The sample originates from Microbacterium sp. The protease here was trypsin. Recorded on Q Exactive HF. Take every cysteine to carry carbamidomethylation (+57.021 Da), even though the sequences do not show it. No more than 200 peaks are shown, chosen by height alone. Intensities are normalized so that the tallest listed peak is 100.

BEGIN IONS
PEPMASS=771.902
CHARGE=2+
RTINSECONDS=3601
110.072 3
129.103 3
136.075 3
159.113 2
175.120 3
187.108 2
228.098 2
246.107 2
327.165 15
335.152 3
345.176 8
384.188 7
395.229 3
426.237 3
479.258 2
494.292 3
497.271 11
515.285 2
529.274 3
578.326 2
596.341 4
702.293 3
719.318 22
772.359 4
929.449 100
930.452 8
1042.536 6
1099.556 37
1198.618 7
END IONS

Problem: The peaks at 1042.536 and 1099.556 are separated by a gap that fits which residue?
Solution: The residue matching the gap of 57.020 is glycine (G), residue mass 57.021.

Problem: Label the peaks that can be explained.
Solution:
159.11 → a2
175.12 → y1
187.11 → b2
228.10 → int SGT-H2O
246.11 → int SGT
327.17 → b4-H2O
335.15 → y2
345.18 → b4
426.24 → b5-H2O
596.34 → b7-H2O
702.29 → y6-NH3
719.32 → y6
929.45 → y8
930.45 → y8+i
1042.54 → y9
1099.56 → y10
1198.62 → y11

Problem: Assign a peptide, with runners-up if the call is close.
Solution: VSGTVGLPLPGTECR - very strong, 99%

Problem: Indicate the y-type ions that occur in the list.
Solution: y1, y2, y6, y8, y9, y10 and y11.

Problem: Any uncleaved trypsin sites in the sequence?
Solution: Count: 0.

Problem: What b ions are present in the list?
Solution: b2 and b4.

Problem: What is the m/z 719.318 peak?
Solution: m/z 719.318 is y6: the last 6 residues (PGTECR), charge 1+.